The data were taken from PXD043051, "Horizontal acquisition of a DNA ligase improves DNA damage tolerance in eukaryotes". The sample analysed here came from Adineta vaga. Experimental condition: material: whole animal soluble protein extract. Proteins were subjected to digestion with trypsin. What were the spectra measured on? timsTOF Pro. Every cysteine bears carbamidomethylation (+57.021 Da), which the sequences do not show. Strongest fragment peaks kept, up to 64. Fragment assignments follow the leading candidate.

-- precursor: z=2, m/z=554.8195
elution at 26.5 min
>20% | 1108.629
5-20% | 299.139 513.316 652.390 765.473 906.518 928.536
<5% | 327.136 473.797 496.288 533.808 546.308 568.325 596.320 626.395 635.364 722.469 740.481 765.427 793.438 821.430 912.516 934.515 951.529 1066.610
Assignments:
299.139 a2
327.136 b2
496.288 y4-NH3
513.316 y4
546.308 prec-NH3++
568.325 a4
596.320 b4
652.390 y5-NH3
765.473 y6-NH3
793.438 a6
821.430 b6
906.518 a7
928.536 y7-NH3
934.515 b7
1108.629 prec
Interpretation: YYLRPQLR
Posterior probability: 80%
Other contenders: YYIRPQLR, probability 15%
These differ only by I and L, which have the same mass.